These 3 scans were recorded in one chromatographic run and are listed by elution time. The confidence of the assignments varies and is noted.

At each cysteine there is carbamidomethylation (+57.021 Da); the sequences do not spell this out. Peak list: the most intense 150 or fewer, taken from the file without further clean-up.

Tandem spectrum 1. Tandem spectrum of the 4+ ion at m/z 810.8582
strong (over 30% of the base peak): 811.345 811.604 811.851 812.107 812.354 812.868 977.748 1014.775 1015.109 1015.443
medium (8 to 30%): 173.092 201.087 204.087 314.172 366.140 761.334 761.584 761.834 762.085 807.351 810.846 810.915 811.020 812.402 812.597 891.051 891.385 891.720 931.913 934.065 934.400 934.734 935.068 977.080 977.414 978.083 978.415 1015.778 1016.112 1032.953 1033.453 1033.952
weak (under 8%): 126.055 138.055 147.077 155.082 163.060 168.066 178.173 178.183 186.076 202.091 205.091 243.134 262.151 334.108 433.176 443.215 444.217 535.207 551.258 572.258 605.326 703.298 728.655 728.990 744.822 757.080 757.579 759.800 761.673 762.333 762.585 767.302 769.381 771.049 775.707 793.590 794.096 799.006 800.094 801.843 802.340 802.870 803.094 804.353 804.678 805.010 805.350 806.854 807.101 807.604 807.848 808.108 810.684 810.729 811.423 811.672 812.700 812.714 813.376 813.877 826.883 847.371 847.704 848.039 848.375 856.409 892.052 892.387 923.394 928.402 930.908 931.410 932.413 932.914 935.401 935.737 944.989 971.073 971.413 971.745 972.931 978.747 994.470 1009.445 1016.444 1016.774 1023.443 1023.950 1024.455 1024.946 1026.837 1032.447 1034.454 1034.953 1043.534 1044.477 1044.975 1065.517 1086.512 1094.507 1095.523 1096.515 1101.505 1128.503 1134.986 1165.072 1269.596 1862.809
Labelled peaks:
y10: 1101.505
y10++: 551.258
y12 +PA: 1269.596
y15++ +PEE: 812.868
b2 +EL: 243.134
y15-NH3++: 804.353
prec++++: 810.846
y15++ iso1: 813.376
y15++ iso2: 813.877
Peptide call: ELDEHELDYDEEVPEEPAPAAQEEEAEK - 0.60
Probable co-eluting peptide: AELEEMEEVHPSDEEEEETKAESFYQK/4 at m/z 811.36, with b2 201.087, b3 314.172, b4 443.215, b5 572.258, b6 703.298

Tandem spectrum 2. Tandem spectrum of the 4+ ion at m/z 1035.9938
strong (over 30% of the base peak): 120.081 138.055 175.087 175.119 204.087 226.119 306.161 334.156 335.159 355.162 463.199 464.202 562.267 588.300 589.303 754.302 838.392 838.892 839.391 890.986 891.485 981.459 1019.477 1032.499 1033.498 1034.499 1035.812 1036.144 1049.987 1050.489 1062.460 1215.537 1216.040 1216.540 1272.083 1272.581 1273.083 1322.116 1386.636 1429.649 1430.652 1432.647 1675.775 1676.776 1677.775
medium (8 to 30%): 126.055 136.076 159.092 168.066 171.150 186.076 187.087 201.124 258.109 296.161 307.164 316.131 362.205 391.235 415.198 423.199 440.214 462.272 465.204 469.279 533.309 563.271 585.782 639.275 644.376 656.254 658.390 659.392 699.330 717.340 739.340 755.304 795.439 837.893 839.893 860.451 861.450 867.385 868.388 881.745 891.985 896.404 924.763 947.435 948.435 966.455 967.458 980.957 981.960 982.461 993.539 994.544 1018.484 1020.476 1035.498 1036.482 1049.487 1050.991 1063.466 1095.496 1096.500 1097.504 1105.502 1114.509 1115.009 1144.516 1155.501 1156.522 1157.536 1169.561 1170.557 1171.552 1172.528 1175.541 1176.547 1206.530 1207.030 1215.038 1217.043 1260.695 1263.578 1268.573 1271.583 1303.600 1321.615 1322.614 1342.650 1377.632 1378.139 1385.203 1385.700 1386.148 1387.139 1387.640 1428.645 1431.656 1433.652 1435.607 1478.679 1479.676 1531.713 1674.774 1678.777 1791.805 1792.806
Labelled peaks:
y3 +QSK: 362.205
y5 +PE: 588.300
y6 +E: 717.340
y8 +TE: 947.435
y9 +D: 1062.460
y10 +L: 1175.541
y11 +Q: 1303.600
y12 +E: 1432.647
y13 +V: 1531.713
b13: 1342.650
y6-H2O: 699.330
a2: 171.150
y5 iso1: 589.303
y8 iso1: 948.435
y9 iso1: 1063.466
y10 iso1: 1176.547
y12 iso1: 1433.652
Peptide call: VVTSPDVQTSEAQPQEGEDGLGSANLVEQLDTEEPEQSK - 0.90
Probable co-eluting peptide: FWEVISDEHGIDPTGSYHGDSDLQLER/3 at m/z 1034.81, with y1 175.119, b2 334.156, b3 463.199, b4 562.267, y5 658.390, y7 860.451, y9 1032.499, y10 1169.561, b12 1428.645, y15 1674.774

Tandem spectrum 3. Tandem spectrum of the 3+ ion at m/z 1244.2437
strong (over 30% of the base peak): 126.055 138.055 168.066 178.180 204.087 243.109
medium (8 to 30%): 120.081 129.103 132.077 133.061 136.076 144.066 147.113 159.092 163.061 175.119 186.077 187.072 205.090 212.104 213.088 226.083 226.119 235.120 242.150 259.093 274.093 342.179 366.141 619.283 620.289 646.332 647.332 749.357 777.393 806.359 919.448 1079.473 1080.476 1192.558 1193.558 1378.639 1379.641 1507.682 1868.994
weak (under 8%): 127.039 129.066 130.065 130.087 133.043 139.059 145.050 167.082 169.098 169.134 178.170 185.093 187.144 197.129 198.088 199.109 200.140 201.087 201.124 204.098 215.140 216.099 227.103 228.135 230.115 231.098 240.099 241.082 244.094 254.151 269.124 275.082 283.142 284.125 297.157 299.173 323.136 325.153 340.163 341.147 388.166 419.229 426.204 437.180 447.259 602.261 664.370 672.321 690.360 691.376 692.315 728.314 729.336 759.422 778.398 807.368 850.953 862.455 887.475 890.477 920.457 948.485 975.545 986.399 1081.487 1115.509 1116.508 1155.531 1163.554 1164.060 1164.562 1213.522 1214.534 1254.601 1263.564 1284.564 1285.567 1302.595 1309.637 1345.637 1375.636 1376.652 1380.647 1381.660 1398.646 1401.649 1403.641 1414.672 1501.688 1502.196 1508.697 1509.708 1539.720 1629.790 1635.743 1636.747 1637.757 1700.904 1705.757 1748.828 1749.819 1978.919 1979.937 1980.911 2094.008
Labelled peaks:
y1 +R: 175.119
y5: 692.315
y6 +N: 806.359
y7 +L: 919.448
y8 +C: 1079.473
y9 +L: 1192.558
y10 +W: 1378.639
y11 +E: 1507.682
y12 +Q: 1635.743
y13 +I: 1748.828
y15 +TE: 1978.919
y18++ +PHL: 1163.554
y24++: 1501.688
b2 +NQ: 243.109
b3 +V: 342.179
b6 +CNL: 729.336
b2-NH3: 226.083
b3-NH3: 325.153
b28-H2O++: 1705.757
int(QVC): 388.166
int(PHLTEI): 691.376
immonium F: 120.081
immonium C(cam): 133.043
immonium W: 159.092
y6 iso1: 807.368
y7 iso1: 920.457
y8 iso1: 1080.476
y8 iso2: 1081.487
y18++ iso1: 1164.060
y18++ iso2: 1164.562
y9 iso1: 1193.558
y10 iso1: 1379.641
y10 iso2: 1380.647
y10 iso3: 1381.660
y24++ iso1: 1502.196
y11 iso1: 1508.697
y11 iso2: 1509.708
y12 iso1: 1636.747
y12 iso2: 1637.757
y13 iso1: 1749.819
y15 iso1: 1979.937
Peptide call: NQVCNLCGFNPTPHLTEIQEWLCLNCQTQR - 0.90

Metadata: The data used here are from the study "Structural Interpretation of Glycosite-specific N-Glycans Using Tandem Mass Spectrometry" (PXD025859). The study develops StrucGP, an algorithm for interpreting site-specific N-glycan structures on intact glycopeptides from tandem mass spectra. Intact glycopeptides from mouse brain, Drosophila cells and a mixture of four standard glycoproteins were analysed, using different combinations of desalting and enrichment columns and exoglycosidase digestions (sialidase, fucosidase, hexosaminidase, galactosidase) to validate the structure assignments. The sample: organism: Mus musculus; material: brain; treatment: untreated; extract: MAX glycopeptide enrichment. For digestion, trypsin was used. Recorded with HCD fragmentation (instrument: Orbitrap Fusion Lumos).